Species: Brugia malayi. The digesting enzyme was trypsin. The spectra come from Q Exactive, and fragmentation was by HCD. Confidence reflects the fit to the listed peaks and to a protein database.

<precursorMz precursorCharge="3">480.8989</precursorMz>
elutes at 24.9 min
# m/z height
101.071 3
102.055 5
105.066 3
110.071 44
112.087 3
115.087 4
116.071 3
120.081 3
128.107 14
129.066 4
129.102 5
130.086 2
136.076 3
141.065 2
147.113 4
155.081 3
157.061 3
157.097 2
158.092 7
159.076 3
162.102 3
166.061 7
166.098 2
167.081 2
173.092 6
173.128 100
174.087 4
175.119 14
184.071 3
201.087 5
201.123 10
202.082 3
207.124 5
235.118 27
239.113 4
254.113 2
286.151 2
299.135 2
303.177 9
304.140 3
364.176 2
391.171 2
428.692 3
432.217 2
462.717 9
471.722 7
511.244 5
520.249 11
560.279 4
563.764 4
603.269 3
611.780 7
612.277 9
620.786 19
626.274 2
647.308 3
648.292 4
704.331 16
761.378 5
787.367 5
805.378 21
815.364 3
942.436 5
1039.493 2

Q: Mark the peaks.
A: 175.12 (y1 +R), 303.18 (y3 +GA), 432.22 (y4 +E), 560.28 (y6 +GA), 647.31 (y7 +S), 704.33 (y8 +G), 805.38 (y9 +T), 942.44 (y10 +H), 471.72 (y10 2+), 1039.49 (y11 +P), 520.25 (y11 2+), 563.76 (y12 2+ +S), 620.79 (y13 2+ +N), 201.12 (b2 +SI), 158.09 (y1-NH3), 286.15 (y3-NH3), 787.37 (y9-H2O), 462.72 (y10-H2O 2+), 511.24 (y11-H2O 2+), 611.78 (y13-H2O 2+), 612.28 (y13-NH3 2+), 173.13 (a2), 101.07 (internal GA-CO), 129.07 (internal GA), 141.07 (internal TG-H2O), 159.08 (internal TG), 173.09 (internal AE-CO), 174.09 (internal NS-CO), 184.07 (internal NS-H2O), 201.09 (internal AE), 202.08 (internal NS), 207.12 (internal PH-CO), 235.12 (internal PH), 239.11 (internal HT), 299.14 (internal NSP), 102.06 (imm. E), 110.07 (imm. H), 112.09 (imm. R-NH3)

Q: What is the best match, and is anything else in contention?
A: SINSPHTGSGAEGAR, probability 0.99

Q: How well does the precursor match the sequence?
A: The m/z should be 480.8990 in theory, so the error is -0.3 ppm.